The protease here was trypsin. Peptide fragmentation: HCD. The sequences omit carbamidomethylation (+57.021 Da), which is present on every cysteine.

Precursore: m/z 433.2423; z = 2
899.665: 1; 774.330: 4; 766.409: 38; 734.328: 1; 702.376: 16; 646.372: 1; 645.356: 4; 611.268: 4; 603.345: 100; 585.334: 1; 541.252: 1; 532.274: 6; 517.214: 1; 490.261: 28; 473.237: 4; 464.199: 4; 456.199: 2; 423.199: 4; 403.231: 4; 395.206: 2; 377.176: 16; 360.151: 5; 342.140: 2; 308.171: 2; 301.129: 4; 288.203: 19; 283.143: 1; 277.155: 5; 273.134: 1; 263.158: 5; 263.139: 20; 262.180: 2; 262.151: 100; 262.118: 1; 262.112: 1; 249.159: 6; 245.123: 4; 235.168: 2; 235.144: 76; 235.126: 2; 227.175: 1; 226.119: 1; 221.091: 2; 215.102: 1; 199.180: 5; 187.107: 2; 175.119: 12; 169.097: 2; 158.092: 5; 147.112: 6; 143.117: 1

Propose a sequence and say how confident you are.
1. VYLLDSR: high

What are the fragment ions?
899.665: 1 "unknown"; 774.330: 4 "unknown"; 766.409: 38 "y6"; 734.328: 1 "unknown"; 702.376: 16 "unknown"; 646.372: 1 "unknown"; 645.356: 4 "unknown"; 611.268: 4 "unknown"; 603.345: 100 "y5"; 585.334: 1 "y5-H2O"; 541.252: 1 "unknown"; 532.274: 6 "unknown"; 517.214: 1 "unknown"; 490.261: 28 "y4"; 473.237: 4 "y4-NH3"; 464.199: 4 "unknown"; 456.199: 2 "unknown"; 423.199: 4 "unknown"; 403.231: 4 "unknown"; 395.206: 2 "unknown"; 377.176: 16 "y3"; 360.151: 5 "y3-NH3"; 342.140: 2 "unknown"; 308.171: 2 "unknown"; 301.129: 4 "unknown"; 288.203: 19 "unknown"; 283.143: 1 "unknown"; 277.155: 5 "internal-YL"; 273.134: 1 "unknown"; 263.158: 5 "unknown"; 263.139: 20 "b2"; 262.180: 2 "unknown"; 262.151: 100 "y2"; 262.118: 1 "unknown"; 262.112: 1 "unknown"; 249.159: 6 "internal-YL-CO"; 245.123: 4 "y2-NH3"; 235.168: 2 "unknown"; 235.144: 76 "a2"; 235.126: 2 "unknown"; 227.175: 1 "internal-LL"; 226.119: 1 "unknown"; 221.091: 2 "unknown"; 215.102: 1 "unknown"; 199.180: 5 "internal-LL-CO"; 187.107: 2 "unknown"; 175.119: 12 "y1"; 169.097: 2 "unknown"; 158.092: 5 "y1-NH3"; 147.112: 6 "unknown"; 143.117: 1 "unknown"
Likely co-fragmented peptide: YGIEDIR (2+), giving 221.09 = b2, 288.20 = y2, 403.23 = y3, 532.27 = y4, 645.36 = y5, 702.38 = y6